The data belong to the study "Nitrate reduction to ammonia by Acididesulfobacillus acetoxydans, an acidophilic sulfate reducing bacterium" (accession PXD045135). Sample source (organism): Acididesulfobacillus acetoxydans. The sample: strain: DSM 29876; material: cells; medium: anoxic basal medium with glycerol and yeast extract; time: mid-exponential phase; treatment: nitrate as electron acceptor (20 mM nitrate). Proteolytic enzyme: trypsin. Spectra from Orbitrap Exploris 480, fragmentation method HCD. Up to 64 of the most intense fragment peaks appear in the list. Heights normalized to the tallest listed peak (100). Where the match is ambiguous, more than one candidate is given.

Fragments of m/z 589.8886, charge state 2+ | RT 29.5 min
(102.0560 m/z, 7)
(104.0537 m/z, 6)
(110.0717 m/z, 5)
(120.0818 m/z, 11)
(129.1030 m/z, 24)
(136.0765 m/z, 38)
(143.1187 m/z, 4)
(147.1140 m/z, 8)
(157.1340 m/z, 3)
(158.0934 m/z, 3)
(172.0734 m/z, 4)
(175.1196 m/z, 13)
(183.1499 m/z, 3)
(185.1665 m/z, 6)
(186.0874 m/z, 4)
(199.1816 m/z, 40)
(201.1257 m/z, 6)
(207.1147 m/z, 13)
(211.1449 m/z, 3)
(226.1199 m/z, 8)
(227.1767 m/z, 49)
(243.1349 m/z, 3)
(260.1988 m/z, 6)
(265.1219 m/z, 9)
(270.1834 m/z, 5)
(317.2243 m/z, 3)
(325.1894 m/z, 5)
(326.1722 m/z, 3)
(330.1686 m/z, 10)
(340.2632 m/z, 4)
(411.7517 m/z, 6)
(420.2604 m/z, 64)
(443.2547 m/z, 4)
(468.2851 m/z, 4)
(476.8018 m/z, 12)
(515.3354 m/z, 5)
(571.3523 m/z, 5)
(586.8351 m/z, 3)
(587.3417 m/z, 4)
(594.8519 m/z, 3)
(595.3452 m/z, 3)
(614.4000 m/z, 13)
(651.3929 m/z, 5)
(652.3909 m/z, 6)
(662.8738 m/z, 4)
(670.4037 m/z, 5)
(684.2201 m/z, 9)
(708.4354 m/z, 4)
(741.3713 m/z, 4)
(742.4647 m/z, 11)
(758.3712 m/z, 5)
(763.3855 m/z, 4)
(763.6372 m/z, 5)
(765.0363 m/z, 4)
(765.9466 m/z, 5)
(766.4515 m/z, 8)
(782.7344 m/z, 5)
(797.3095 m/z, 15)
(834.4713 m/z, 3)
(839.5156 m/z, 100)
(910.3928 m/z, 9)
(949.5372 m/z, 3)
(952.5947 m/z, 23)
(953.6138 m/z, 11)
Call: LILPQVQVIR
Probability: 99%
Other candidates: nothing close
Elemental formula: C55H99N15O13
Calculated monoisotopic mass: 1177.7547 Da
Precursor error: +6.8 ppm
Bonds covered: 6 of 9
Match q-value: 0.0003
Observed mass: 1177.763 Da
Stretches of unproven order: Q7-I9
Explained peaks: 839.5156 -> y7 | 420.2604 -> y7++ | 227.1767 -> b2 | 199.1816 -> a2 | 952.5947 -> y8 | 175.1196 -> y1 | 614.4000 -> y5 | 476.8018 -> y8++ | 742.4647 -> y6 | 226.1199 -> PQ internal | 411.7517 -> y7-NH3++ | 515.3354 -> y4 | 325.1894 -> PQV internal | 468.2851 -> y8-NH3++ | 340.2632 -> b3 | 158.0934 -> y1-NH3 | 183.1499 -> LP-CO internal | 211.1449 -> LP internal